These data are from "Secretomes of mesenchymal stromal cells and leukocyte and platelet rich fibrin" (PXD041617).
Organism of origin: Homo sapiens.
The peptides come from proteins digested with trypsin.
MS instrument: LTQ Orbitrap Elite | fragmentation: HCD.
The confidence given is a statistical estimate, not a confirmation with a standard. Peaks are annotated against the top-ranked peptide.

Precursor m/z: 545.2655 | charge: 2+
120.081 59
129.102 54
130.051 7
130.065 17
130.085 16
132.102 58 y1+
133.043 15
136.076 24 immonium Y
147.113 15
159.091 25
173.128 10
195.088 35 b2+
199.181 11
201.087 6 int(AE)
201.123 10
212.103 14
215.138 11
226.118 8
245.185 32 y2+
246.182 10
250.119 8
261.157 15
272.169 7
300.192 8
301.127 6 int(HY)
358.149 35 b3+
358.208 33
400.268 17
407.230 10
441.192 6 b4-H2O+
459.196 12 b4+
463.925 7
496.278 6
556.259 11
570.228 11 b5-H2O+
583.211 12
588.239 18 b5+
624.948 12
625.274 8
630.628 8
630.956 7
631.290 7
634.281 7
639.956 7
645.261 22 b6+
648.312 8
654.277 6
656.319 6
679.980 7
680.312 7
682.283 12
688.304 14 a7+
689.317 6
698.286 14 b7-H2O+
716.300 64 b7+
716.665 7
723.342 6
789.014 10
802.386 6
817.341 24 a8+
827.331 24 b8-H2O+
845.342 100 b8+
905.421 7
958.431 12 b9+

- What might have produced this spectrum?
  GHYTEGAELI - 99%